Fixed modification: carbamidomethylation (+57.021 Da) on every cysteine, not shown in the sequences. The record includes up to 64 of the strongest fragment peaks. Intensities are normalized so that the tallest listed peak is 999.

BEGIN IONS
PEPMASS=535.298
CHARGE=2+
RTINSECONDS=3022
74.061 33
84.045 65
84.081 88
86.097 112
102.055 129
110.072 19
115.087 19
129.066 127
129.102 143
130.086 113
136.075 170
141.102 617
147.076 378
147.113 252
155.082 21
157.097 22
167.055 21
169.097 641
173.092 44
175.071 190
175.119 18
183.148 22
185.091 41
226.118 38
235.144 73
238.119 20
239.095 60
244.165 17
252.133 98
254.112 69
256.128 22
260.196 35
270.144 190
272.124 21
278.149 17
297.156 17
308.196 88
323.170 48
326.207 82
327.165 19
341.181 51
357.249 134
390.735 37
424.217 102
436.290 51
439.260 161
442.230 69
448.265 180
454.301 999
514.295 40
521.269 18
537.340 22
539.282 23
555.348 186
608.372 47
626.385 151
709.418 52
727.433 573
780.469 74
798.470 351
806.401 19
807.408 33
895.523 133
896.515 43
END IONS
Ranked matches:
1) SSPATATPPIK 99%
Modified residues: none
Formula: C47H80N12O16
Theoretical neutral mass: 1068.5815 Da
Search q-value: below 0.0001
Precursor neutral mass: 1068.581 Da
Order not shown by the fragments: none
Peaks accounted for: {"imm T": 74.06, "imm K-NH3": 84.08, "imm L/I": 86.10, "y1-H2O": 129.10, "y1-NH3": 130.09, "int PA-CO": 141.10, "a2": 147.08, "y1": 147.11, "int AT-H2O": 155.08, "int SP-CO": 157.10, "int PA": 169.10, "int AT": 173.09, "b2": 175.07, "int SP": 185.09, "int SPA-H2O": 238.12, "int PAT-H2O": 252.13, "b3-H2O": 254.11, "int SPA": 256.13, "y2": 260.20, "int PAT": 270.14, "b3": 272.12, "int PPI": 308.20, "int PATA": 341.18, "y3": 357.25, "y8-H2O++": 390.74, "y4-H2O": 436.29, "y9-H2O++": 439.26, "int PATAT": 442.23, "y9++": 448.27, "y4": 454.30, "y5-H2O": 537.34, "int PATATP": 539.28, "y5": 555.35, "y6-H2O": 608.37, "y6": 626.39, "y7-H2O": 709.42, "y7": 727.43, "y8": 798.47, "y9": 895.52}

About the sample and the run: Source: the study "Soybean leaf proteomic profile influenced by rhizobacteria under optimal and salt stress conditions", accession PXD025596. Sample: Glycine max. Sample conditions: material: leaf; setting: growth chamber, vermiculite; time: 28 days after planting. Proteolysis: trypsin. Measurements were performed with Q Exactive HF as the instrument.